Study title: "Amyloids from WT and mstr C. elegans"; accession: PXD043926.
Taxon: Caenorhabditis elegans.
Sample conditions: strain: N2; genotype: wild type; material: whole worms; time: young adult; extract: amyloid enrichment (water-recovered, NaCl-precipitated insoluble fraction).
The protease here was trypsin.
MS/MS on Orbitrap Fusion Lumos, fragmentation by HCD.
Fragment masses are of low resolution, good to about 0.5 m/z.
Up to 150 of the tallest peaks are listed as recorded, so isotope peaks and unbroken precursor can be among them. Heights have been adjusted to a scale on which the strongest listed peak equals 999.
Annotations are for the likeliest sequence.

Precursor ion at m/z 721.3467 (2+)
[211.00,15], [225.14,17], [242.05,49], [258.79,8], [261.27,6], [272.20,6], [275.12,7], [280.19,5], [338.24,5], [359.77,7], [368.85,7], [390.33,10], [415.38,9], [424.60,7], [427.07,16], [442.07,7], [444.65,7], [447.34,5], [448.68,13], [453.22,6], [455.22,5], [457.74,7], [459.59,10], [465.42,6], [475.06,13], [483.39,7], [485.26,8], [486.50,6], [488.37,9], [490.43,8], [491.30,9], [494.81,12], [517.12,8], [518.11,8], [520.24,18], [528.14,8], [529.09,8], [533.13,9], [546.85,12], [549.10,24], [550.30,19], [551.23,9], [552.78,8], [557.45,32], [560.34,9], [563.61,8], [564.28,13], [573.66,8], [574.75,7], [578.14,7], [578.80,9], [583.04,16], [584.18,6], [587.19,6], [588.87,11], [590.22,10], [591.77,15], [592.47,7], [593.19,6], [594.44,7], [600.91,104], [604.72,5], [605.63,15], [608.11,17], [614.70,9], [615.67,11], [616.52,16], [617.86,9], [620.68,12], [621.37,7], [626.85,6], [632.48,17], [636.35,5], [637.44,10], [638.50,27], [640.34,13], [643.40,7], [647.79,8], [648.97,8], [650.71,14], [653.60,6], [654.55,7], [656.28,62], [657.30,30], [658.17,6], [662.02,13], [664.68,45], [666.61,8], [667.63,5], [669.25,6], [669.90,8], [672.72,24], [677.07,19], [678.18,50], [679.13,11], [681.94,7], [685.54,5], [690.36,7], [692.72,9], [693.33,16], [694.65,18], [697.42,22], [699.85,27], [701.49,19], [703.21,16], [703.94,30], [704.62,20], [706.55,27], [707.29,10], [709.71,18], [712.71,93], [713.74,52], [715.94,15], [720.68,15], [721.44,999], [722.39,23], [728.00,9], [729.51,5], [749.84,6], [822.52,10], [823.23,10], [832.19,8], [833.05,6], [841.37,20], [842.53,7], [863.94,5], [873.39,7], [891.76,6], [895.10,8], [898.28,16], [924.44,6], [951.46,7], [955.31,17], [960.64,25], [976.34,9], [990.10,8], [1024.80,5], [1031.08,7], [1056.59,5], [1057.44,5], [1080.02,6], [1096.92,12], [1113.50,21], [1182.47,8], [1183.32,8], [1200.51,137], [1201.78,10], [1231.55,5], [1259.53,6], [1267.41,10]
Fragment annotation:
y3+	390.33
y6+	841.37
y7+	955.31
y9+	1113.50
y9++	557.45
y10+	1200.51
y10++	600.91
y11++	664.68
b2+	242.05
b7+	729.51
b11+	1267.41
y10-H2O+	1182.47
b2-NH3+	225.14
precursor-H2O++	712.71
y6+ iso1	842.53
Top candidate: LQSGTNKYC[+57.0215]SQR
Estimated probability: 99%
Could also be: none in contention
Modified residues: carbamidomethylation on C9
Molecular formula: C58H96N20O21S
Error: +0.6 ppm
Cleavages seen: 8 of 11
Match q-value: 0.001
Source protein: Protein unc-87 (unc-87, P37806)
Location: 287-298
Organism: Caenorhabditis elegans
Neutral mass: 1440.679 Da
Order not shown by the fragments: G4-T5, Y8-C9, S10-Q11